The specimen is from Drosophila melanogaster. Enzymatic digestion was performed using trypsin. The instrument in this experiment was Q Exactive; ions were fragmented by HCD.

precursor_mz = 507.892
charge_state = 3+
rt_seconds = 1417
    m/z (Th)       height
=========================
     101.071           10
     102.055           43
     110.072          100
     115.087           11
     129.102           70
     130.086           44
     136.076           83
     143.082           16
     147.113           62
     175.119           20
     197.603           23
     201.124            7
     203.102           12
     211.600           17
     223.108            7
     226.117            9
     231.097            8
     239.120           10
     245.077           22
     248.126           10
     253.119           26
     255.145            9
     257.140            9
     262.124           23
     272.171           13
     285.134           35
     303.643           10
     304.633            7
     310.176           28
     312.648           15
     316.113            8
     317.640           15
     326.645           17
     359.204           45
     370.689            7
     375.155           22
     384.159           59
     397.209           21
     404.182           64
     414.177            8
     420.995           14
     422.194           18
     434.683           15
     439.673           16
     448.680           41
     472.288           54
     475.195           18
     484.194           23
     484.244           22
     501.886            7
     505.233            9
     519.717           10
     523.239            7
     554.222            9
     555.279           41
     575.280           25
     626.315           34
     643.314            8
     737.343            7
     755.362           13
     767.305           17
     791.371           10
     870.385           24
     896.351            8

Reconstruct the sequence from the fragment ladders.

Precursor (3+) at m/z 507.892: neutral mass 1520.654 Da.

y ladder, read from the C-terminal end, beginning with water plus a proton (19.018):
y1 147.113: +128.095 = K
y2 310.176: +163.063 = Y
y3 397.209: +87.033 = S
y4 484.244: +87.035 = S
y5 555.279: +71.035 = A
y6 626.315: +71.036 = A
y7 755.362: +129.047 = E
y8 870.385: +115.023 = D
MH+ - last y ion: 651.28 = a stretch that the mass alone does not identify

From the N-terminus, the b series, with one proton (1.007) as its origin:
b2 285.134: +284.127 = a gap, perhaps F + H
b3 422.194: +137.060 = H
b4 523.239: +101.045 = T
b6 767.305: +244.066 = a gap, perhaps D + E
b7 896.351: +129.046 = E

Given the precursor mass, the b ion at 523.239 and the y ion at 870.385 break bonds that are 129.04 apart: E

These steps get as far as [284.127 Da]HTEDEAASSYK, leaving the gaps open.

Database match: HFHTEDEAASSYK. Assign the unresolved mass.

- HF: calculated 284.127, observed 284.127
The whole peptide comes to 1520.653 Da, against 1520.654 measured.

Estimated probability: 99%
Peak identities: 147.113 (y1), 310.176 (y2), 397.209 (y3), 484.244 (y4), 555.279 (y5), 626.315 (y6), 755.362 (y7), 870.385 (y8), 285.134 (b2), 422.194 (b3), 211.600 (b3^2), 523.239 (b4), 262.124 (b4^2), 326.645 (b5^2), 767.305 (b6), 384.159 (b6^2), 896.351 (b7), 448.680 (b7^2), 484.194 (b8^2), 519.717 (b9^2), 129.102 (y1-18), 130.086 (y1-17), 737.343 (y7-18), 404.182 (b3-18), 505.233 (b4-18), 253.119 (b4-18^2), 317.640 (b5-18^2), 375.155 (b6-18^2), 439.673 (b7-18^2), 475.195 (b8-18^2), 554.222 (b10-18^2), 257.140 (a2), 501.886 (precursor-18^3), 115.087 (int. AA-28), 143.082 (int. AA), 203.102 (int. TE-28), 231.097 (int. TE), 245.077 (int. ED), 316.113 (int. DEA), 102.055 (imm(E)), 110.072 (imm(H)), 136.076 (imm(Y))